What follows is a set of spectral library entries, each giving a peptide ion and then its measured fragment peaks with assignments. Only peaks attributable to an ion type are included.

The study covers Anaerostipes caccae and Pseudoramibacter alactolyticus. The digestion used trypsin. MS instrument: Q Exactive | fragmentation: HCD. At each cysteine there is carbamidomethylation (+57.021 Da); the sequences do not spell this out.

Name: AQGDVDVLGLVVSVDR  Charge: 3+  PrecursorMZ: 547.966
{"mz": 158.092, "int": 0.071} [y1-NH3]
{"mz": 175.119, "int": 0.347} [y1]
{"mz": 200.103, "int": 0.114} [b2]
{"mz": 273.118, "int": 0.100} [y2-NH3]
{"mz": 387.151, "int": 0.093} [internal-GDVD]
{"mz": 389.213, "int": 0.075} [y3]
{"mz": 476.247, "int": 0.603} [y4]
{"mz": 575.317, "int": 1.000} [y5]
{"mz": 586.251, "int": 0.095} [b6]
{"mz": 674.383, "int": 0.441} [y6]
{"mz": 685.315, "int": 0.165} [b7]
{"mz": 787.466, "int": 0.112} [y7]
{"mz": 844.484, "int": 0.403} [y8]
{"mz": 855.415, "int": 0.146} [b9]
Confidence in the match: high

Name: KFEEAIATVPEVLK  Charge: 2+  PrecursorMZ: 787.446
{"mz": 120.081, "int": 0.274} [Imm-F]
{"mz": 129.103, "int": 0.824} [y1-H2O]
{"mz": 130.086, "int": 0.190} [y1-NH3]
{"mz": 147.112, "int": 0.293} [y1]
{"mz": 260.196, "int": 0.210} [y2]
{"mz": 314.170, "int": 0.140} [internal-EAI]
{"mz": 326.171, "int": 0.376} [internal-VPE]
{"mz": 534.255, "int": 0.137} [b4]
{"mz": 585.365, "int": 1.000} [y5]
{"mz": 605.295, "int": 0.242} [b5]
{"mz": 718.379, "int": 0.219} [b6]
{"mz": 856.516, "int": 0.422} [y8]
{"mz": 969.603, "int": 0.248} [y9]
{"mz": 989.527, "int": 0.397} [b9]
{"mz": 1040.648, "int": 0.223} [y10]
{"mz": 1298.714, "int": 0.180} [y12]
Confidence in the match: high

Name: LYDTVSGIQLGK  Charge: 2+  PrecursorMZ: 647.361
{"mz": 129.102, "int": 0.248} [y1-H2O]
{"mz": 136.076, "int": 1.000} [Imm-Y]
{"mz": 171.113, "int": 0.217} [internal-GI]
{"mz": 204.134, "int": 0.159} [y2]
{"mz": 217.082, "int": 0.104} [internal-DT]
{"mz": 249.160, "int": 0.968} [a2]
{"mz": 277.155, "int": 0.251} [b2]
{"mz": 299.171, "int": 0.089} [internal-GIQ]
{"mz": 317.219, "int": 0.202} [y3]
{"mz": 392.184, "int": 0.162} [b3]
{"mz": 428.249, "int": 0.116} [y4-NH3]
{"mz": 445.276, "int": 0.178} [y4]
{"mz": 493.229, "int": 0.103} [b4]
{"mz": 615.383, "int": 0.184} [y6]
{"mz": 702.415, "int": 0.639} [y7]
{"mz": 801.486, "int": 0.215} [y8]
{"mz": 902.531, "int": 0.211} [y9]
{"mz": 1017.560, "int": 0.564} [y10]
Confidence in the match: fairly high

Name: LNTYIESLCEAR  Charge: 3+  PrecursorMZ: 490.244
{"mz": 102.055, "int": 0.198} [Imm-E]
{"mz": 133.043, "int": 0.114} [Imm-C(cam)]
{"mz": 136.076, "int": 0.840} [Imm-Y]
{"mz": 158.093, "int": 0.095} [y1-NH3]
{"mz": 175.119, "int": 0.224} [y1]
{"mz": 228.134, "int": 0.147} [b2]
{"mz": 237.124, "int": 0.146} [internal-TY-CO]
{"mz": 246.156, "int": 0.286} [y2]
{"mz": 265.118, "int": 0.077} [internal-TY]
{"mz": 311.172, "int": 0.161} [b3-H2O]
{"mz": 329.182, "int": 0.168} [b3]
{"mz": 375.199, "int": 0.242} [y3]
{"mz": 464.248, "int": 0.074} [a4]
{"mz": 474.232, "int": 0.085} [b4-H2O]
{"mz": 492.245, "int": 0.092} [b4]
{"mz": 535.230, "int": 1.000} [y4]
{"mz": 648.314, "int": 0.180} [y5]
{"mz": 735.343, "int": 0.364} [y6]
{"mz": 864.391, "int": 0.157} [y7]
Confidence in the match: high